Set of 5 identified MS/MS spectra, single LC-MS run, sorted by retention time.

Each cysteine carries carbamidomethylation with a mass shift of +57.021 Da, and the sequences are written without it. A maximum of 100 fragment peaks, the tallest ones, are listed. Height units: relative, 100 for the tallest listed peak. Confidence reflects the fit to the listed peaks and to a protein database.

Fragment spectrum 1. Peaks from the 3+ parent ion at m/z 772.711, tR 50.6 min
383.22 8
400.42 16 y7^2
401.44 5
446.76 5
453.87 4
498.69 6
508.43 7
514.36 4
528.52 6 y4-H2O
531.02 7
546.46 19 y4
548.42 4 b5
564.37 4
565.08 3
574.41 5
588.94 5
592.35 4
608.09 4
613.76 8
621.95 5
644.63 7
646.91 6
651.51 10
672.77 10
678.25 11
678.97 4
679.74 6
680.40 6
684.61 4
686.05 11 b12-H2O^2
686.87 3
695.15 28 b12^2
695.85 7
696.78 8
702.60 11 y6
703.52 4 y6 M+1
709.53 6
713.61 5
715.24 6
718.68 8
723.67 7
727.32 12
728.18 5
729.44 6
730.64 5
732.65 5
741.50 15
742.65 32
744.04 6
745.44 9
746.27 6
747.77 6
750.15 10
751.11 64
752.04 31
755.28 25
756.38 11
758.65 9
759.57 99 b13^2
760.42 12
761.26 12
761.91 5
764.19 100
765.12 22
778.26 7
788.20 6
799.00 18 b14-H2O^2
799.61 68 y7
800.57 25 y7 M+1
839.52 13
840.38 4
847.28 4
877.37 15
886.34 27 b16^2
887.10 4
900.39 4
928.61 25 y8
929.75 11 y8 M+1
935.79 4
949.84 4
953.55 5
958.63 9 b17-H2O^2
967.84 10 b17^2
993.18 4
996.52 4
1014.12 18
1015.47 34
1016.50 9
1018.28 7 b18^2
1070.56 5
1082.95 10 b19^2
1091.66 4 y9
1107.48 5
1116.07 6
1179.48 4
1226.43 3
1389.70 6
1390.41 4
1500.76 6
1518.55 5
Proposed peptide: VIHVVTSEMDNYEPGVYTEK(+6.02) 99%

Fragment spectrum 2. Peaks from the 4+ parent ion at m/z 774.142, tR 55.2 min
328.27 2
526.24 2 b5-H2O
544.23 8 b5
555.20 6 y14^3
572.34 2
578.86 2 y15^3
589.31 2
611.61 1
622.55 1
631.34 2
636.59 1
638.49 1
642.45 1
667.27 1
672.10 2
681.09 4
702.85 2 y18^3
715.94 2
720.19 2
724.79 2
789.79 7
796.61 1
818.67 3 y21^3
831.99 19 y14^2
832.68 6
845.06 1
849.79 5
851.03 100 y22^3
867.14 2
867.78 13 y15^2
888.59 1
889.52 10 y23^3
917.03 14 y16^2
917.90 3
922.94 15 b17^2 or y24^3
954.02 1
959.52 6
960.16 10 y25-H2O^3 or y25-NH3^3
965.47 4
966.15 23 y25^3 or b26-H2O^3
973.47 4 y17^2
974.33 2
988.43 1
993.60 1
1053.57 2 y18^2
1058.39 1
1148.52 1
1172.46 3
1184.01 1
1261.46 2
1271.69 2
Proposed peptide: VVETDPSPYCIVAPDTVIHCEGEPIK(+6.02)R(+6.02) 90%

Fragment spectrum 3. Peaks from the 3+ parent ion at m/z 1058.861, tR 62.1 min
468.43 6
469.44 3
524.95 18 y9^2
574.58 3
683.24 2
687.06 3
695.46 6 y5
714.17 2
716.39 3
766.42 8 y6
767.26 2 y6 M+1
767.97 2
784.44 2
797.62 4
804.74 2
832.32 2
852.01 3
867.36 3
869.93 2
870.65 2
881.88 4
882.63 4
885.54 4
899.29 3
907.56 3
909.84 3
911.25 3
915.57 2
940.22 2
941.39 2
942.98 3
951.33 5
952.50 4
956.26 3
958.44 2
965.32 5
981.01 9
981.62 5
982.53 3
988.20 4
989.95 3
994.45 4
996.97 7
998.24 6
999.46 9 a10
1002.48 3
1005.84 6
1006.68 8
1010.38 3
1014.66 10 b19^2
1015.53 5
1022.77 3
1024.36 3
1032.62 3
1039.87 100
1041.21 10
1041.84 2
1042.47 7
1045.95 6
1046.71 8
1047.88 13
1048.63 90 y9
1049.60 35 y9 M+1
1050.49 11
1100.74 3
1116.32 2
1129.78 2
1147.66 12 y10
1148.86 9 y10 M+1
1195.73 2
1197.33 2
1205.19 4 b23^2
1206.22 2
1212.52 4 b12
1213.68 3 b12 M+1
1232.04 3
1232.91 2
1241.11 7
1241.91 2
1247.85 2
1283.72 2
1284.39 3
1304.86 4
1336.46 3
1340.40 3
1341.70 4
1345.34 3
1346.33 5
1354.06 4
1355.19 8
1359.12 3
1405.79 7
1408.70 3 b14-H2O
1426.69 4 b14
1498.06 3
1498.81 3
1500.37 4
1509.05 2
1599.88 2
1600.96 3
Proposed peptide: IESSSSHVAEGQTLDLNCVVPGQAQVTWR(+6.02) 90%

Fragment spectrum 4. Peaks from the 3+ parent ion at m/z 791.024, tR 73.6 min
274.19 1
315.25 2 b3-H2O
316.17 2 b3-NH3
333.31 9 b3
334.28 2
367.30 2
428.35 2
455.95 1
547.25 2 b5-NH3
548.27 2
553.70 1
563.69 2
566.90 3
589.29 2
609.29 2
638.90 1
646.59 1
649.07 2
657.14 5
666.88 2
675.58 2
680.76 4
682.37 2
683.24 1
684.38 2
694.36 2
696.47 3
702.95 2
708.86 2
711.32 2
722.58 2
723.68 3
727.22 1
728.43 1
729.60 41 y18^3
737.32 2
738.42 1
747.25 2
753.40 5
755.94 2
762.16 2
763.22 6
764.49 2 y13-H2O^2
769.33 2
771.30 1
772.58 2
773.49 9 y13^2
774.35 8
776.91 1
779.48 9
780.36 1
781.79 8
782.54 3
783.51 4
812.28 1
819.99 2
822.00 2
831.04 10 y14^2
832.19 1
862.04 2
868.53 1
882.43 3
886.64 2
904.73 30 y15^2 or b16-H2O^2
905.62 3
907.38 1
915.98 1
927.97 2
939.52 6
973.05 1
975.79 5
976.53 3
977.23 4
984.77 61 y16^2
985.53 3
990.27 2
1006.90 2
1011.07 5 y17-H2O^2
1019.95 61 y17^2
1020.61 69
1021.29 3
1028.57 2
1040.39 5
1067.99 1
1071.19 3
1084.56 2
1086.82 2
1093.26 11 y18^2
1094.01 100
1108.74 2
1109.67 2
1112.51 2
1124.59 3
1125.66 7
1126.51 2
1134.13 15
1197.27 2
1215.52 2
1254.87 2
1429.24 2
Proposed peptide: NAFACFDEEASGFIHEDHLR(+6.02) 99%

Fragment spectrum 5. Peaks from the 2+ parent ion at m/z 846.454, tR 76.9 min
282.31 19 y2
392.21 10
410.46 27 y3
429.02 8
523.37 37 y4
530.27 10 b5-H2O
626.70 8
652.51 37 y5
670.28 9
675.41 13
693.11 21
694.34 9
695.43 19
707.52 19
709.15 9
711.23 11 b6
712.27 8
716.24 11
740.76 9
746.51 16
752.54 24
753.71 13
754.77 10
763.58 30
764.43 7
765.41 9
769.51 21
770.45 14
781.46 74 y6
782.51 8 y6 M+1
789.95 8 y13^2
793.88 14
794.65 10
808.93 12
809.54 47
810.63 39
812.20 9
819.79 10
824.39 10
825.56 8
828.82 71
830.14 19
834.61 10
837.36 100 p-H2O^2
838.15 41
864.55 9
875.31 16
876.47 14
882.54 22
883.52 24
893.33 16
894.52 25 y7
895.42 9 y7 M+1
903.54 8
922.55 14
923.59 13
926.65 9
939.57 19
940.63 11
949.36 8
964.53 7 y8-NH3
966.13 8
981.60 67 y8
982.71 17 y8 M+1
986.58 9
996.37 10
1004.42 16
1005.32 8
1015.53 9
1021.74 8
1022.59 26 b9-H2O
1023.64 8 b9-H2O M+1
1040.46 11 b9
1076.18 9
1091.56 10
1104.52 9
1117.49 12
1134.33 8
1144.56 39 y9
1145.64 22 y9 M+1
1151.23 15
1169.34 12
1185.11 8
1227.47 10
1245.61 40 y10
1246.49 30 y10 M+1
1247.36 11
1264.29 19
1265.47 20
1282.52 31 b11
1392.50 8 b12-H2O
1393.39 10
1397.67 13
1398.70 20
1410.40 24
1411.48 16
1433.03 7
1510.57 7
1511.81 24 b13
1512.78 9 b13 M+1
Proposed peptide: IFSVTYSLEELQTR(+6.02) 99%

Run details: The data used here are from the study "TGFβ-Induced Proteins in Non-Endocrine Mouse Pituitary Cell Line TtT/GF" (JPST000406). The material is from Mus musculus. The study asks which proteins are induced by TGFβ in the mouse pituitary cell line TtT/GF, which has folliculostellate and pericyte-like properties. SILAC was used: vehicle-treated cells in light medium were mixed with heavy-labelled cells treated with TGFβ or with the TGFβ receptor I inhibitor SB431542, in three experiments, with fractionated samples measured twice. The sample: strain: TtT/GF; material: cultured cells; silac mix: vehicle (light) and TGFβ (heavy); fraction: fraction 4. Proteins were digested with trypsin. MS used: LTQ Orbitrap. Fragment m/z values are accurate only to about 0.5.